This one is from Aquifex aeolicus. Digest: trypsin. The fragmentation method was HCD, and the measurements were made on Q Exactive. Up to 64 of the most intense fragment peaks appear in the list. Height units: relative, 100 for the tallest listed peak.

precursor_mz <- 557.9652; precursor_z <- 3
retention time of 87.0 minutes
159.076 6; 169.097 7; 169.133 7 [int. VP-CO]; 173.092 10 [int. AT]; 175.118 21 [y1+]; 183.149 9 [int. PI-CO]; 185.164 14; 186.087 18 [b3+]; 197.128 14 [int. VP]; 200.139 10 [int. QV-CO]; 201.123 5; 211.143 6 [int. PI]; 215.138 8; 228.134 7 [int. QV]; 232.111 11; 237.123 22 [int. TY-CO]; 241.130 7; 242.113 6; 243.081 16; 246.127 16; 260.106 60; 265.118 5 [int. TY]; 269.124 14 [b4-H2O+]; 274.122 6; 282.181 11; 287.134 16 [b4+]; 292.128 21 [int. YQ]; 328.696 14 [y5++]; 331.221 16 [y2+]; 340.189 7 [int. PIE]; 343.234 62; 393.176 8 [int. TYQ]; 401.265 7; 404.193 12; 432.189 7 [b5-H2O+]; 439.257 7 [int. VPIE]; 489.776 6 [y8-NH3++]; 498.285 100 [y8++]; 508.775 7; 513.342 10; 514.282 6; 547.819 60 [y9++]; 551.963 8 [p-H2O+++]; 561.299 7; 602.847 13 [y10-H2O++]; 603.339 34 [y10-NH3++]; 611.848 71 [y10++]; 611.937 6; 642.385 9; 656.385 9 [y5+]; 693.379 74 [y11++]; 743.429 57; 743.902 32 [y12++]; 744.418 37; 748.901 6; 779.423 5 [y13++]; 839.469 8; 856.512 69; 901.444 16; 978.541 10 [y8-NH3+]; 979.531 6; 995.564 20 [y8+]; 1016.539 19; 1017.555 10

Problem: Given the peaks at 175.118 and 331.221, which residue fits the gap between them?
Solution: Difference 156.103, in line with arginine (R) (residue mass 156.101).

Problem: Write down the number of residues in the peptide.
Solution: The peptide is 15 residues long.

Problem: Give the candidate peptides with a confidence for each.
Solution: GGATYQVPIEVPERR [firm, 99%]

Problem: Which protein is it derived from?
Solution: Small ribosomal subunit protein uS7A (rpsG1, O67690), residues 81 to 95; number of other genes with the same peptide: 1.

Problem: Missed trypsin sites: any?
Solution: After R14; 1 in total.

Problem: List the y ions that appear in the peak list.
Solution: y1, y2, y5, y8, y9, y10, y11, y12 and y13.